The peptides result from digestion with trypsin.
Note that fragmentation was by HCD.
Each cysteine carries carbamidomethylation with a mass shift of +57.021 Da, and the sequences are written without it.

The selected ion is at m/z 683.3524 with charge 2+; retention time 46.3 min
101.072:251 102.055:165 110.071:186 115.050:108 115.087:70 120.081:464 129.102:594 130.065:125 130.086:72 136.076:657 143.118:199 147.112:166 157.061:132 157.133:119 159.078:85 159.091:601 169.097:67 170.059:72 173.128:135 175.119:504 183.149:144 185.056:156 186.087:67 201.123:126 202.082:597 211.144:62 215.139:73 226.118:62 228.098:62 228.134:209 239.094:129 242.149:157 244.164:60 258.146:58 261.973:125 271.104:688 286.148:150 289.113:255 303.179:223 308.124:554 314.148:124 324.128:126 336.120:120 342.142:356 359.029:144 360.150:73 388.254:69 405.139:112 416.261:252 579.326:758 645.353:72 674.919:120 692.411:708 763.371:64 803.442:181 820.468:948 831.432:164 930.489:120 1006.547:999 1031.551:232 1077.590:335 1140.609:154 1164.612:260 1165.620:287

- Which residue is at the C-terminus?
  R = arginine.

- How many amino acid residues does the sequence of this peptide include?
  Number of residues: 11.

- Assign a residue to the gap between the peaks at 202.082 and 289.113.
  The gap equals 87.031 and corresponds to serine (S), which has a residue mass of 87.032.

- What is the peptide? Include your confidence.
  1. SNSAWQIYLQR - 0.99

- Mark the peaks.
  imm. Q	101.072
imm. Y	136.076
int. SA	159.078
imm. W	159.091
y1	175.119
b2-NH3	185.056
b2	202.082
int. QI	242.149
b3-H2O	271.104
y2-NH3	286.148
b3	289.113
y2	303.179
b4-H2O	342.142
b4	360.150
y3	416.261
y4	579.326
y5	692.411
y6-NH3	803.442
y6	820.468
y7	1006.547
y8	1077.590
y9	1164.612
y9 13C	1165.620

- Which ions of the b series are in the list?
  b2, b3 and b4.

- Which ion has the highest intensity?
  The peak at m/z 1006.547 comes from y7, that is, the last 7 residues (WQIYLQR), charge 1+.

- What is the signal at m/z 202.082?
  m/z 202.082 = b2; the first 2 residues (SN), charge 1+.

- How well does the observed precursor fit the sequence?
  Against the calculated m/z of 683.3491, the error is +4.8 ppm.